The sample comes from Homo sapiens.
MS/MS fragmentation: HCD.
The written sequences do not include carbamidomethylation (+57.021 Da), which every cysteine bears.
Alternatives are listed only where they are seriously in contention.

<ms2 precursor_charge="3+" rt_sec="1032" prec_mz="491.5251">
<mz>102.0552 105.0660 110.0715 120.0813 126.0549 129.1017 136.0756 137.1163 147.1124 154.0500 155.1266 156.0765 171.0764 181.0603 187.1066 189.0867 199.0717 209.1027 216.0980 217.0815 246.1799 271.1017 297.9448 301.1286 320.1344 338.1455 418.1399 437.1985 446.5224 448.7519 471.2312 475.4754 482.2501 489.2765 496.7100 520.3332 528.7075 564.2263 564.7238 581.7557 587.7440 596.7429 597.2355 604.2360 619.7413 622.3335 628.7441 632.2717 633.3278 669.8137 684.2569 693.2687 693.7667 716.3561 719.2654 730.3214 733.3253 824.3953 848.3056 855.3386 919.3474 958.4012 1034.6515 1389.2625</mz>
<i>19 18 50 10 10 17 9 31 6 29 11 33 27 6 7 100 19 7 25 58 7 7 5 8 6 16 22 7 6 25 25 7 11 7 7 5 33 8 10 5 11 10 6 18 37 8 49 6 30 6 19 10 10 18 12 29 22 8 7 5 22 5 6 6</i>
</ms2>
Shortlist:
  SEEAHAEDSVM(ox)DH	high
Modifications: oxidation on M11
Calculated mass: 1471.5522 Da
Protein: SERPINE1 mRNA-binding protein 1 (SERBP1, Q8NC51)
Protein's organism: Homo sapiens
Stretches of unproven order: S9-V10
Identified fragments: a2 = 189.09, b2 = 217.08, imm H = 110.07, y11 2+ = 628.74, y11-H2O 2+ = 619.74, y1 = 156.08, y9 2+ = 528.71, y3 = 418.14, y8 = 919.35, b2-H2O = 199.07, imm E = 102.06, y12-H2O 2+ = 684.26, y5 = 604.24, internal-EAH = 338.15, y6 = 719.27, y12 2+ iso1 = 693.77, y12 2+ = 693.27, y11-CH4SO 2+ = 596.74, y10 2+ iso1 = 564.72, y10 2+ = 564.23, internal-AH = 209.10, y2 = 271.10, internal-SV = 187.11, y7 = 848.31, y9-CH4SO 2+ = 496.71, internal-EAH-H2O = 320.13